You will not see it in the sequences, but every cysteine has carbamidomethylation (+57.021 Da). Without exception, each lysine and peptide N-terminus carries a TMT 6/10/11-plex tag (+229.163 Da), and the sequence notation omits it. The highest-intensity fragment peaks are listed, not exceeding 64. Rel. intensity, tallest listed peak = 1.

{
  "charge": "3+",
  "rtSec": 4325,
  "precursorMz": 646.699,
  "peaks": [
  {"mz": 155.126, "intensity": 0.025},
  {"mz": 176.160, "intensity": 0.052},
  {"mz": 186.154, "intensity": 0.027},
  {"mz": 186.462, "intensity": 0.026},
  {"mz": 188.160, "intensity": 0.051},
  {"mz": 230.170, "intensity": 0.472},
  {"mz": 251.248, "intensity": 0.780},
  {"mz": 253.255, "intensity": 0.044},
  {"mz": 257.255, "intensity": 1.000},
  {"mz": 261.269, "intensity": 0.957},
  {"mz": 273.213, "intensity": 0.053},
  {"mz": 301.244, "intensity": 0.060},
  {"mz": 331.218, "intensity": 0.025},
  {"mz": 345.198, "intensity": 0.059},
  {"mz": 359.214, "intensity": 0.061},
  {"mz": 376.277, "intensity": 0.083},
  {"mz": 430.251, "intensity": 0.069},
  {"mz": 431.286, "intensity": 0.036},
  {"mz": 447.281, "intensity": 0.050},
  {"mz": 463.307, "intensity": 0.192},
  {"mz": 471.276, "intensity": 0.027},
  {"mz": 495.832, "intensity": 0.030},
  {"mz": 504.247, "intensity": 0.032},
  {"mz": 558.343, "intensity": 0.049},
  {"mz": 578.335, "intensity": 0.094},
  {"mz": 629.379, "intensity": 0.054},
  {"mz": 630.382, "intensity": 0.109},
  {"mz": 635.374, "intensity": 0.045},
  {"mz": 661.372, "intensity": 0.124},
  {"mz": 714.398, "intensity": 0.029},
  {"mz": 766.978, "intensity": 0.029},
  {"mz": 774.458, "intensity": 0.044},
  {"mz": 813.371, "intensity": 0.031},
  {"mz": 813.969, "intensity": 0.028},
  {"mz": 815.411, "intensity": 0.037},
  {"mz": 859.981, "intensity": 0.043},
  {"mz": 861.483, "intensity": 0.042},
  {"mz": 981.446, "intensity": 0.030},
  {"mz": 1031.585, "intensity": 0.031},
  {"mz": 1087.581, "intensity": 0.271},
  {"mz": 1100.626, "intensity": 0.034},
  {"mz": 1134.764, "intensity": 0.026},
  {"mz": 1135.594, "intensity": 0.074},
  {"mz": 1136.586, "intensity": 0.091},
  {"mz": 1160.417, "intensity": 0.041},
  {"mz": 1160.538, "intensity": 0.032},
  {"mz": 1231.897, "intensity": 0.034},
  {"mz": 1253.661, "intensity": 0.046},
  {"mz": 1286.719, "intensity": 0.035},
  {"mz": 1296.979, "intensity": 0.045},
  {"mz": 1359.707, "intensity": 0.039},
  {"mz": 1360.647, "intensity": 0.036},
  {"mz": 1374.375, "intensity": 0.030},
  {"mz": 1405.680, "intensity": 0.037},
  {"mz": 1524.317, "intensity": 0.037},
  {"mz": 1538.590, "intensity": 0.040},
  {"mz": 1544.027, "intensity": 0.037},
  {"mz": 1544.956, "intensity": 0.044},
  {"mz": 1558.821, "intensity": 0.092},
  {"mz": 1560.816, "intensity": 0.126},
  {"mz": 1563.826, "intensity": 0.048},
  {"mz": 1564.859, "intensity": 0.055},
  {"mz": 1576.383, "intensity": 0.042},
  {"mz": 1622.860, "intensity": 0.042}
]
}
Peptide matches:
1. EAKPESLM[Oxidation]DSK (prob. 0.90)
Formula: C75[13C]12H147N16[15N]3O27S
Explained intensity: 23%
Order taken from the database: K3-S6, L7-M8
Ion assignments:
  230.170 whole tag
  1087.581 y(8)-CH4SO
  463.307 y(2)
  661.372 y(4)-CH4SO
  578.335 y(3)
  376.277 y(1)
  430.251 b(2)
  359.214 b(1)
  774.458 y(5)-CH4SO
  1100.626 b(6)
  331.218 a(1)

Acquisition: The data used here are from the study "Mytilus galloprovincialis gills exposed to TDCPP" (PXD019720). The biological source of the sample is Mytilus galloprovincialis. Recorded for this sample: run type: fraction series; material: gills; mixed conditions: control, solvent control (acetone) and TDCPP 10 µg/L at 7 and 28 days; extract: high pH reversed-phase peptide fraction; fraction: fraction 4. Proteolytic enzyme: trypsin. Spectrometer: LTQ Orbitrap Elite.